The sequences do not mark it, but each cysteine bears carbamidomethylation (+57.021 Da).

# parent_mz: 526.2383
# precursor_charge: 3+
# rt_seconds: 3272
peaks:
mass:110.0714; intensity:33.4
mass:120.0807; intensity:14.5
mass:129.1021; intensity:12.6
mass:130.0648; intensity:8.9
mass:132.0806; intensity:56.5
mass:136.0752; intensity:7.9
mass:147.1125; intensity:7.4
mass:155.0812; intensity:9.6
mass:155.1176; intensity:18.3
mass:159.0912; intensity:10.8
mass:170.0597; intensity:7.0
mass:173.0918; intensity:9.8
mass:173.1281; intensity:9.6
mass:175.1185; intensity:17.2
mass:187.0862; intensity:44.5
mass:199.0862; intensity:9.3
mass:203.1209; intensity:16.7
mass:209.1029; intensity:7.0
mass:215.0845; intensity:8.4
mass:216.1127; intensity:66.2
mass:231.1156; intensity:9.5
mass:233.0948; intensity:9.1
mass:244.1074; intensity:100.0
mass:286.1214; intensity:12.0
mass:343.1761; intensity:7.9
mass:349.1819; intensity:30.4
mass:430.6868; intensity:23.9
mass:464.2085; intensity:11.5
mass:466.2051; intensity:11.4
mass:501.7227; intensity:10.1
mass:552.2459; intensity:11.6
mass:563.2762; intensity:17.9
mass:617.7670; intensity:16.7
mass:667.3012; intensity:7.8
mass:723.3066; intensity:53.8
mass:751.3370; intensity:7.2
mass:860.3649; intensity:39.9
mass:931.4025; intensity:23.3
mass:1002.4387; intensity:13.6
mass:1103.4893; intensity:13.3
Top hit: GWVMTAAHCVDSSR
How sure: 99%
Modifications: only the fixed ones; Calculated mass: 1575.6922 Da; Mass error: +0.5 ppm; Matched intensity: 74%; Precursor neutral mass: 1575.693 Da; Order not fixed by the main ion series: G1-W2
Interpreted peaks: 110.0714 [Imm-H]; 155.0812 [internal TA-H2O]; 159.0912 [Imm-W]; 173.0918 [internal TA]; 175.1185 [y1]; 203.1209 [internal VM-CO]; 209.1029 [internal AH]; 215.0845 [internal MT-H2O]; 216.1127 [a2]; 231.1156 [internal VM]; 233.0948 [internal MT]; 244.1074 [b2]; 343.1761 [b3]; 349.1819 [y3]; 430.6868 [y7²⁺]; 464.2085 [y4]; 466.2051 [y8²⁺]; 501.7227 [y9²⁺]; 552.2459 [y10²⁺]; 563.2762 [y5]; 617.7670 [y11²⁺]; 667.3012 [y12²⁺]; 723.3066 [y6]; 751.3370 [y13-H2O²⁺]; 860.3649 [y7]; 931.4025 [y8]; 1002.4387 [y9]; 1103.4893 [y10]

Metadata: The material is from Dicentrarchus labrax. Digestion was done with trypsin. MS instrument: Q Exactive.